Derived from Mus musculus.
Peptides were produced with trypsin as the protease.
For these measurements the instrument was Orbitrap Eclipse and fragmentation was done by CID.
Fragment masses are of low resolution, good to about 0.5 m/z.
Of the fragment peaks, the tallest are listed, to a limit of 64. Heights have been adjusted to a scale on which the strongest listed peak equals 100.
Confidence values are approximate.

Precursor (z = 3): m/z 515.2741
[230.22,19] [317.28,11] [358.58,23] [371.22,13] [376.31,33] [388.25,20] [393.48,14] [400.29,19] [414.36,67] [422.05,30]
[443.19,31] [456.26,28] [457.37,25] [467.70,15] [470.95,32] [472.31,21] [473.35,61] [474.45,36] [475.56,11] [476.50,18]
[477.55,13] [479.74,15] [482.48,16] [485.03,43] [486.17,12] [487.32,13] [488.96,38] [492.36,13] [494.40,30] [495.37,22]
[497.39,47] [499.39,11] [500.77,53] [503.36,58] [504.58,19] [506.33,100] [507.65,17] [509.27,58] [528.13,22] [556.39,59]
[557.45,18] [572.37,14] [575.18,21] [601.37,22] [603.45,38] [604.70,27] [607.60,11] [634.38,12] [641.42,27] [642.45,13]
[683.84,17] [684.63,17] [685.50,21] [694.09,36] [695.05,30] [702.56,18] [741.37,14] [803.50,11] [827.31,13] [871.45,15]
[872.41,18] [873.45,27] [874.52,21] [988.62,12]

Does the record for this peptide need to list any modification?
Yes, list a TMT 6/10/11-plex tag on the N-terminus.

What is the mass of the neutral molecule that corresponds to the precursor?
With 1.00728 as the proton mass, (m/z − 1.00728) × 3 = 1542.800 Da.

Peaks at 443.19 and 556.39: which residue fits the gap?
Gap: 113.20 | Match: leucine or isoleucine (L/I) | Residue mass: 113.08

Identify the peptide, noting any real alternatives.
{"(tmt)-ELETTGQIMHR": 0.99}

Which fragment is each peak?
371.22  y6++
422.05  y7++
443.19  y3
472.31  b2 or y8++
509.27  precursor-H2O+++
556.39  y4
557.45  y4 isotope
601.37  b3
685.50  b10++
702.56  b4
741.37  y6
803.50  b5
988.62  b7

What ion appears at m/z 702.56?
For m/z 702.56, the assignment is b4: the first 4 residues (ELET), charge 1+.

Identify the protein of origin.
Nipped-B-like protein (Nipbl, Q6KCD5), residues 1703 to 1713.